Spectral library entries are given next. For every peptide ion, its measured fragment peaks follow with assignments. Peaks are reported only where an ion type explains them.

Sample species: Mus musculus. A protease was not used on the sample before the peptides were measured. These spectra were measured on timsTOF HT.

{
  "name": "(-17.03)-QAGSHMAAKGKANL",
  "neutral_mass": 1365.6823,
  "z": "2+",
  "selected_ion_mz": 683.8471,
  "ms2": [[436.195,0.246,"a5"],[464.190,0.471,"b5"],[520.788,0.158,"y10++"],[525.761,0.178,"b11++"],[561.281,0.386,"b12++"],[561.779,0.431,"b12++ 13C"],[595.232,0.530,"b6"],[609.786,0.227,"b13-NH3++"],[618.302,0.424,"b13++"],[630.387,0.190,"y6"],[666.261,0.621,"b7"],[674.841,0.483,"p-H2O++"],[675.339,1.000,"p-NH3++"],[701.428,0.140,"y7"],[772.476,0.373,"y8"],[865.398,0.252,"b9"],[903.505,0.219,"y9"],[922.419,0.120,"b10"],[1050.518,0.172,"b11"]]
}
Confidence: high